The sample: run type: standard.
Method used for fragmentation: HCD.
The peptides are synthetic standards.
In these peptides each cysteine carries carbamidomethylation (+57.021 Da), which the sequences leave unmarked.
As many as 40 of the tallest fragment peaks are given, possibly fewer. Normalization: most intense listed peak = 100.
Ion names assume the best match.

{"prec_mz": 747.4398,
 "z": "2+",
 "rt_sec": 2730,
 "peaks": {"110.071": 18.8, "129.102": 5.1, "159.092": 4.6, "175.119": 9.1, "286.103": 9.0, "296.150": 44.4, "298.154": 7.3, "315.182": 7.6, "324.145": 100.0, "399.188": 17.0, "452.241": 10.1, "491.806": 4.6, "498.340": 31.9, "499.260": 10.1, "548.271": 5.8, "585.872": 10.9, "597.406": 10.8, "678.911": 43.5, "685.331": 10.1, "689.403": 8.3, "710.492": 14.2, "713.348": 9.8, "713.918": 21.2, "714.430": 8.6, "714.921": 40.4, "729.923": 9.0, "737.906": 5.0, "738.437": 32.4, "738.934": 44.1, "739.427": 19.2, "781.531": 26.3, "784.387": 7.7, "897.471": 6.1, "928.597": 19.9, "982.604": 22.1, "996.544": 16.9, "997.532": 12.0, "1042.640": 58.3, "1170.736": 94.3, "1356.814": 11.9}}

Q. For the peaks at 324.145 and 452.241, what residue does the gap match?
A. The match is lysine (K): gap 128.096, residue mass 128.095.

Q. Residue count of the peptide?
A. The peptide is 12 residues long.

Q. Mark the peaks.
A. 175.119 y1, 498.340 y4, 597.406 y5, 710.492 y6, 781.531 y7, 928.597 y8, 1042.640 y9, 1170.736 y10, 585.872 y10²⁺, 1356.814 y11, 678.911 y11²⁺, 324.145 b2, 452.241 b3, 713.348 b5, 784.387 b6, 897.471 b7, 996.544 b8, 548.271 b4-H2O, 296.150 a2, 738.437 parent-H2O²⁺, 315.182 WK internal, 110.071 imm. H, 159.092 imm. W, 738.934 parent-H2O²⁺ iso1

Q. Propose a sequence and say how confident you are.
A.
1. HWKNFALVPLLR | high